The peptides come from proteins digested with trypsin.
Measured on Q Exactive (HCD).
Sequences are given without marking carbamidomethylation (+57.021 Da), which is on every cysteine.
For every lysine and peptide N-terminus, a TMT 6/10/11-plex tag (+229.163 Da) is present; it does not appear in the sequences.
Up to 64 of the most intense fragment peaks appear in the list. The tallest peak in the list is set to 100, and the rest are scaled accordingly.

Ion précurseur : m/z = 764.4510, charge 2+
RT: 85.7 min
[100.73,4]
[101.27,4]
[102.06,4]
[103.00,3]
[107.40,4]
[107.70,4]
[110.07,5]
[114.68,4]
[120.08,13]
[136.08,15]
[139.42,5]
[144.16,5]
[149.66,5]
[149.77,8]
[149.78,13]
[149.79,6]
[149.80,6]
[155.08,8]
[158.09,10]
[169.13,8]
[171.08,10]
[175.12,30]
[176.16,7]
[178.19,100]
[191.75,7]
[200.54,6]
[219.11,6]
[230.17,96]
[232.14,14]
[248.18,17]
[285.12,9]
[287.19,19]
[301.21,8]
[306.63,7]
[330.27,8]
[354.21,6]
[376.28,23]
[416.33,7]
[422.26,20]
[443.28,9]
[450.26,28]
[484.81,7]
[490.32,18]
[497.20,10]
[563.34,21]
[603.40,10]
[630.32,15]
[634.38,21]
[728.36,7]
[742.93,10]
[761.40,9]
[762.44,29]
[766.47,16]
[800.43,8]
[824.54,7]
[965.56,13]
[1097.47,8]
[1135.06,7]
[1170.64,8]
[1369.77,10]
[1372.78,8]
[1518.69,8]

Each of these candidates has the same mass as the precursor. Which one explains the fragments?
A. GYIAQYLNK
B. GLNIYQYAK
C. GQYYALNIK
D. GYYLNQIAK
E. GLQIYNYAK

Choose A, GYIAQYLNK.

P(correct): 0.99
What each peak is: {"y1": 376.28, "y2": 490.32, "y3": 603.40, "y4": 766.47, "y6": 965.56, "b1": 287.19, "b2": 450.26, "b3": 563.34, "b4": 634.38, "b5": 762.44, "a2": 422.26, "immonium Y": 136.08, "whole tag": 230.17}